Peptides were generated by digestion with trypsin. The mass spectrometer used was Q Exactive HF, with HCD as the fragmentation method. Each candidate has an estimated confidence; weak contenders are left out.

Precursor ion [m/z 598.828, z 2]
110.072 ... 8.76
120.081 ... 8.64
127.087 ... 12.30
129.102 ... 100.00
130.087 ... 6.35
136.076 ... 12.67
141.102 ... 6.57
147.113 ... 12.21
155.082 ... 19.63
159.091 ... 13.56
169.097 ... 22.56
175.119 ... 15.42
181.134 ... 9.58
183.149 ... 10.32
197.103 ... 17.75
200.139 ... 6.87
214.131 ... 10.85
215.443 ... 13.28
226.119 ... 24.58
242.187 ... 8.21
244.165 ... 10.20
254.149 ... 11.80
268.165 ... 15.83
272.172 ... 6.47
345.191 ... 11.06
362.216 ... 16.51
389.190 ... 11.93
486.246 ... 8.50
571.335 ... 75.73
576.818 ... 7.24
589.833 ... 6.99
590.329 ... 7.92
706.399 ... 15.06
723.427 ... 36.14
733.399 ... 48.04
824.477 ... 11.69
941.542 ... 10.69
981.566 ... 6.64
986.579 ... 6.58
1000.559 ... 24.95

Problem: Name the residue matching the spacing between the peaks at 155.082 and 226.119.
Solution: The gap comes to 71.037. The residue that fits is alanine (A), residue mass 71.037.

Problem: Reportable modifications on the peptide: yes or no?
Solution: None to report.

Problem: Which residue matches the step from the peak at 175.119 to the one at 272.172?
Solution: A gap of 97.053 fits proline (P), residue mass 97.053.

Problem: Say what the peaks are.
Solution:
y1	175.119
y2	272.172
y6	723.427
y6(2+)	362.216
y7	824.477
b2	155.082
b3	226.119
y6-NH3	706.399
a2	127.087
Imm-F	120.081

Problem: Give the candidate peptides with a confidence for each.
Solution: GPAFTPPTRPR (strong)

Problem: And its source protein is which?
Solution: Ribosomal protein (LOC100842737, I1HJY8), residues 92 to 102.

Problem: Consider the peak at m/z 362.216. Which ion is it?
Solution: At m/z 362.216 the ion is y6(2+), which denotes the last 6 residues (PPTRPR), charge 2+.

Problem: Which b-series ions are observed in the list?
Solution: b2 and b3.